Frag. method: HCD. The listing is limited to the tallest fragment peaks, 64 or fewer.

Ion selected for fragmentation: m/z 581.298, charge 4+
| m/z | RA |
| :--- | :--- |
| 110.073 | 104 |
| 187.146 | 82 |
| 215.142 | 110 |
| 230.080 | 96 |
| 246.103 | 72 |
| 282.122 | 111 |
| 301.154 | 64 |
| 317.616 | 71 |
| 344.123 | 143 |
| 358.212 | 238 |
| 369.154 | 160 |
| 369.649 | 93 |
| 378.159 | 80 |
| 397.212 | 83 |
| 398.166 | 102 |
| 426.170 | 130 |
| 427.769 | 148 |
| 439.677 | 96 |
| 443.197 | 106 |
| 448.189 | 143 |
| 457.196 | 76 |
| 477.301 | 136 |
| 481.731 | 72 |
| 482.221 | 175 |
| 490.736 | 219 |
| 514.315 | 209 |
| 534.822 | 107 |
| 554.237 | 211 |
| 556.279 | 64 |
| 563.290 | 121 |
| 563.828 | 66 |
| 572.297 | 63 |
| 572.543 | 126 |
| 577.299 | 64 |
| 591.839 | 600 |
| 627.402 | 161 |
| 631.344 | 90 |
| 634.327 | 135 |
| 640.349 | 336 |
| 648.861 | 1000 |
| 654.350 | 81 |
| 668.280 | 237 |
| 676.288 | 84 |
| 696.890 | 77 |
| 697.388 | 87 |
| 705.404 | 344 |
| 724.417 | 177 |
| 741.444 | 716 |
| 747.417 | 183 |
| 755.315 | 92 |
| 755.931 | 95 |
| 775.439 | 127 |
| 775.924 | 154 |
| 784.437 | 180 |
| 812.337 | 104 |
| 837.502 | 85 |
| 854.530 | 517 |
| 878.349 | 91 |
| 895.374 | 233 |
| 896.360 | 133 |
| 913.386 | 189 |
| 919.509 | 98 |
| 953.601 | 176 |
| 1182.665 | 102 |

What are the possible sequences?
GSHSGQNSGTLNGGDVINLRPNK
Probability: 99%
Close rivals: nothing close

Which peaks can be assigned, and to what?
110.073 = immonium H, 187.146 = internal TL-CO, 215.142 = internal TL, 230.080 = internal GGD, 282.122 = b(3), 344.123 = internal NGGD, 358.212 = y(3), 369.154 = b(4), 369.649 = b(8)-NH3^2, 378.159 = b(8)^2, 427.769 = y(7)^2, 448.189 = b(10)-H2O^2, 457.196 = b(10)^2, 477.301 = y(8)^2, 514.315 = y(4), 534.822 = y(9)^2, 554.237 = b(6), 591.839 = y(11)^2, 627.402 = y(5), 640.349 = y(12)-NH3^2, 648.861 = y(12)^2, 668.280 = b(7), 676.288 = b(15)-H2O^2, 696.890 = y(13)-NH3^2, 697.388 = y(13)-NH3^2+i, 705.404 = y(13)^2, 724.417 = y(6)-NH3, 741.444 = y(6), 747.417 = y(14)-NH3^2, 755.315 = b(8), 755.931 = y(14)^2, 775.439 = y(15)-H2O^2, 775.924 = y(15)-NH3^2, 784.437 = y(15)^2, 812.337 = b(9), 837.502 = y(7)-NH3, 854.530 = y(7), 895.374 = b(10)-H2O, 896.360 = b(10)-NH3, 913.386 = b(10), 953.601 = y(8), 1182.665 = y(11)

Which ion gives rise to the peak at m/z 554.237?
The peak at m/z 554.237 is b(6): the first 6 residues (GSHSGQ), charge 1+.